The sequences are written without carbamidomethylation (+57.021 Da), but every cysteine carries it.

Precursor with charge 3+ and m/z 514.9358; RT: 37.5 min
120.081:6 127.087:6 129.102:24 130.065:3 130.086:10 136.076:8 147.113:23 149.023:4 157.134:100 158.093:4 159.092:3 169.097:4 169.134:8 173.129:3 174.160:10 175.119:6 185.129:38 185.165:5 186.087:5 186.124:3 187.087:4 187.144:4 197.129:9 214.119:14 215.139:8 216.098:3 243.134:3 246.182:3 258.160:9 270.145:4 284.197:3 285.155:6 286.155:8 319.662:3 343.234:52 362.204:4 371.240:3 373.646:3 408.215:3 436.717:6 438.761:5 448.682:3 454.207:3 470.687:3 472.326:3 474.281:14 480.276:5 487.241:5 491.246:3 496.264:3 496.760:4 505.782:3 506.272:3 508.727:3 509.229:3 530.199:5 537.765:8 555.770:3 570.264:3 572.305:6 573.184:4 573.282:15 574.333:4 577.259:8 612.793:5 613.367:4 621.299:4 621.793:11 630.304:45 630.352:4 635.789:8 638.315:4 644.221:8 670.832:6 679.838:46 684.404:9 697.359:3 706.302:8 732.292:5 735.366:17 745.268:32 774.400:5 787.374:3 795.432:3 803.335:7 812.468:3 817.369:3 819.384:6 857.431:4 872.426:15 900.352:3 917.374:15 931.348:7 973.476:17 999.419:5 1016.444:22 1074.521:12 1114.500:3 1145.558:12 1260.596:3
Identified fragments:
147.113 → y1
246.182 → y2
343.234 → y3
572.305 → y5
735.366 → y6
872.426 → y7
436.717 → y7(2+)
973.476 → y8
487.241 → y8(2+)
1074.521 → y9
537.765 → y9(2+)
1145.558 → y10
573.282 → y10(2+)
630.304 → y11(2+)
679.838 → y12(2+)
185.129 → b2
284.197 → b3
129.102 → y1-H2O
130.086 → y1-NH3
621.299 → y11-H2O(2+)
621.793 → y11-NH3(2+)
670.832 → y12-H2O(2+)
157.134 → a2
158.093 → NA-CO internal
169.134 → PV-CO internal
186.087 → NA internal
186.124 → VN-CO internal
197.129 → PV internal
214.119 → VN internal
285.155 → VNA internal
530.199 → HYND internal
136.076 → immonium Y
ID: AIVNATTHYNDPVK (prob. 99%)
PTMs: none
Molecular formula: C68H107N19O22
Error: +1.1 ppm
Bonds covered: 11 of 13
From protein: pyridoxal 5'-phosphate synthase (glutamine hydrolyzing) (SNZ1, Q5AIA6)
Residues: 248-261
Taxon: Candida albicans
Observed mass: 1541.786 Da
Order taken from the database: A1-I2, N10-D11

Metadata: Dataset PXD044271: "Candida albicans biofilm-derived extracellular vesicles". Species sampled: Candida albicans. Biofilm EVs (20 µg protein) lysed in SDS with sonication, TCA precipitated, SP3 bead cleanup, DTT/IAA, Trypsin/Lys-C digestion; nanoLC (PepMap C18) coupled to Q Exactive, data-dependent MS/MS, Mascot search against Swiss-Prot Fungi. Sample conditions: strain: SC5314; material: biofilm-derived extracellular vesicles; medium: RPMI 1640 with HEPES; time: 48 h biofilm growth. The digesting enzyme was trypsin. Instrument of acquisition: Q Exactive HF.